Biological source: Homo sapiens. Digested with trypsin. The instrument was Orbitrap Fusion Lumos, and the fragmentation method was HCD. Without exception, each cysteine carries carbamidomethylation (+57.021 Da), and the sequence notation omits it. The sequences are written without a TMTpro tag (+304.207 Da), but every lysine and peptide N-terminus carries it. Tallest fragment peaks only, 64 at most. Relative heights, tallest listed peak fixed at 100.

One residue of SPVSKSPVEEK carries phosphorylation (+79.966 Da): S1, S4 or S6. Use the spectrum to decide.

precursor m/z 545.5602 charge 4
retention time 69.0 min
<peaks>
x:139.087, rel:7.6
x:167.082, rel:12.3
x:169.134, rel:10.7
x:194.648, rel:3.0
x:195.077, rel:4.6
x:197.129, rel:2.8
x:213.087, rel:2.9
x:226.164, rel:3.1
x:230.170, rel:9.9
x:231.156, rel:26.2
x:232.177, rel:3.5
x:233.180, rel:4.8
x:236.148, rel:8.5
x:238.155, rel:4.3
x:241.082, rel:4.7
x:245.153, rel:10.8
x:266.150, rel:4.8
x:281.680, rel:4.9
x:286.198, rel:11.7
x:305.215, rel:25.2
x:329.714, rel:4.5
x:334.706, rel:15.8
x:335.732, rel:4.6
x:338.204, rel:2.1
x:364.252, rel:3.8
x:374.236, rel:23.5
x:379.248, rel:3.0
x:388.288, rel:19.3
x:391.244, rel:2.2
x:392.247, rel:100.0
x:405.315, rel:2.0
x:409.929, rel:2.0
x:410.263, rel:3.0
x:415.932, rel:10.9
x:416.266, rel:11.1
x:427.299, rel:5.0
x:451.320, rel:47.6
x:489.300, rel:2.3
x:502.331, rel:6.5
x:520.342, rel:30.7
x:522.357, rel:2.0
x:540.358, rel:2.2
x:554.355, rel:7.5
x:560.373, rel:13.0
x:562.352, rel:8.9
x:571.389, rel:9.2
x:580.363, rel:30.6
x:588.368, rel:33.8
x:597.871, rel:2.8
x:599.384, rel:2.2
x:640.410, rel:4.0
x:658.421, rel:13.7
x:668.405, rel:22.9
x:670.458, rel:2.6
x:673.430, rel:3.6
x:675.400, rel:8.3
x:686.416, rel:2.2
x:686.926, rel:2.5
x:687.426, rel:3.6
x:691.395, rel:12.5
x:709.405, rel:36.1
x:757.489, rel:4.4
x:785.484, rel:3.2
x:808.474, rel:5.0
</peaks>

Fits S6, not S4: b5(2+) at 554.355 and b4 at 675.400. Localization to S6 is in line with b1 at 392.247, b3 at 588.368 and b4 at 675.400; localization to S1 is not. S6 is the modified position, so the peptide reads SPVSKS[Phospho]PVEEK.

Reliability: very high, 99%
Peak labels: 169.134 -> internal PV-CO | 197.129 -> internal PV | 226.164 -> y1(2+) | 281.680 -> y2-H2O(2+) | 305.215 -> tag ion | 364.252 -> a1 | 392.247 -> b1 | 451.320 -> y1 | 489.300 -> b2 | 502.331 -> internal SK-H2O | 520.342 -> internal SK | 554.355 -> b5(2+) | 560.373 -> a3 | 562.352 -> y2-H2O | 580.363 -> y2 | 588.368 -> b3 | 675.400 -> b4 | 686.926 -> b8-H3PO4(2+) | 687.426 -> b8-H3PO4(2+)+i | 691.395 -> y3-H2O | 709.405 -> y3 | 808.474 -> y4